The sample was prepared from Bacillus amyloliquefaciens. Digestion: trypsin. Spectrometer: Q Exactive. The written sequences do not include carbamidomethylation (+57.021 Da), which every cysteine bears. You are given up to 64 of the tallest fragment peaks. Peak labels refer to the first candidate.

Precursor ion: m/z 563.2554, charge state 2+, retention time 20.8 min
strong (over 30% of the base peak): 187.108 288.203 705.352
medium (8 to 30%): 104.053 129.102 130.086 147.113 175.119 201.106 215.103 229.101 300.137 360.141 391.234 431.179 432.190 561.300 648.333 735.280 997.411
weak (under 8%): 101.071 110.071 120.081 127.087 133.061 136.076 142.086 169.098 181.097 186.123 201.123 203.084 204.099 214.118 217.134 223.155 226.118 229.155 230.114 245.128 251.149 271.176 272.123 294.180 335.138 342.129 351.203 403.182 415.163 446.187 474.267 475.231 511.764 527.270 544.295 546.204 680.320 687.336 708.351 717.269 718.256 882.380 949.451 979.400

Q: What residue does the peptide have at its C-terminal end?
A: Lysine (K)

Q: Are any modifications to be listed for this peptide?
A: No reportable modification.

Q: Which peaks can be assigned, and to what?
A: F immonium at 120.081, y1-H2O at 129.102, y1-NH3 at 130.086, y1 at 147.113, b2-H2O at 226.118, y2 at 294.180, y3 at 391.234, b4 at 446.187, y6 at 680.320, b7-H2O at 717.269, b7-NH3 at 718.256, b7 at 735.280, y8 at 882.380, b9 at 979.400, y9 at 997.411

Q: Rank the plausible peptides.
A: KDSDSSDPFK, probability 0.99

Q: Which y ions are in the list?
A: y1, y2, y3, y6, y8 and y9.